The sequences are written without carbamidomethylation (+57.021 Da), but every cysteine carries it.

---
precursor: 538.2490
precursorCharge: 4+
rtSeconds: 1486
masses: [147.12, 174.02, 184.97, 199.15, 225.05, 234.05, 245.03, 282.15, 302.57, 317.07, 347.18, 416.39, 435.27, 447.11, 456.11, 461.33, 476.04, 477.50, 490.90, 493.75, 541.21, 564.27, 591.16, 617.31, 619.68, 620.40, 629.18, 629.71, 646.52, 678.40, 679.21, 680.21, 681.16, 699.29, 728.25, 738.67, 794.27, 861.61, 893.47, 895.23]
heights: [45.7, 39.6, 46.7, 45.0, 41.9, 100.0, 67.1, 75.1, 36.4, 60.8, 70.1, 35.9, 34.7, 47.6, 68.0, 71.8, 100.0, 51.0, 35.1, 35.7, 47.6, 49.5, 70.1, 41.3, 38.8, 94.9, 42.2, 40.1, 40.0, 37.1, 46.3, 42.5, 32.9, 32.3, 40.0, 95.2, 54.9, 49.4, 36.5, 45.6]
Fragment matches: [(147.12, "y1"), (234.05, "y2"), (347.18, "y3"), (476.04, "y4"), (591.16, "y5"), (620.40, "y11++"), (317.07, "b3"), (456.11, "b8++"), (564.27, "b10++"), (629.18, "b11++"), (679.21, "b12++")]
Top hit: KTSQLTDHSEETN(+0.98)SDELSK (prob. 0.70); else KTSQ(+0.98)LTDHSEETNSDELSK (prob. 0.20)

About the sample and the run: Digestion enzyme: trypsin. These are HCD spectra. MS2 resolution: low (0.5 m/z tolerance).